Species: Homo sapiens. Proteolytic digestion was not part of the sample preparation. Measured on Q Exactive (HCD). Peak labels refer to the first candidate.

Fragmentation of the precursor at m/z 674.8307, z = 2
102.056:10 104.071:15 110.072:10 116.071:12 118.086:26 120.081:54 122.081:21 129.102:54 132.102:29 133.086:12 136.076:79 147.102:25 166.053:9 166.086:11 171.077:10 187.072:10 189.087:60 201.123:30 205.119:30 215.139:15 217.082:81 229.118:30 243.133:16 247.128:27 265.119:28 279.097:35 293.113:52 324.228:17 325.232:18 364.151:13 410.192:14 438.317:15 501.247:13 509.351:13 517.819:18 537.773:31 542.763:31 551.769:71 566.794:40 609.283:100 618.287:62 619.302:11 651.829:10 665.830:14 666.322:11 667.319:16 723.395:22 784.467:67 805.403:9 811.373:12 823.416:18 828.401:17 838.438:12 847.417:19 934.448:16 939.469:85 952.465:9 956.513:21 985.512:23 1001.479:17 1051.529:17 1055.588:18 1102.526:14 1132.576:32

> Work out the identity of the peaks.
{"E immonium": 102.056, "F immonium": 120.081, "y1": 132.102, "Y immonium": 136.076, "a2": 189.087, "b2": 217.082, "y2-H2O": 229.118, "y2": 247.128, "YD internal": 279.097, "b3": 364.151, "y3": 410.192, "b9-H2O 2+": 542.763, "b9 2+": 551.769, "y9 2+": 566.794, "b10 2+": 609.283, "p-H2O 2+": 665.830, "p-NH3 2+": 666.322, "b5": 667.319, "b7": 811.373, "y7": 838.438, "b8": 939.469, "y8": 985.512, "b9": 1102.526, "y9": 1132.576}

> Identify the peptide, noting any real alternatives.
- SEFFRSGKYDL [almost certain, 99%]

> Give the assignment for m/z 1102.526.
Assignment for m/z 1102.526: b9, i.e. the first 9 residues (SEFFRSGKY), charge 1+.

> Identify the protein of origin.
Alpha-enolase (ENO1, P06733), residues 249 to 259.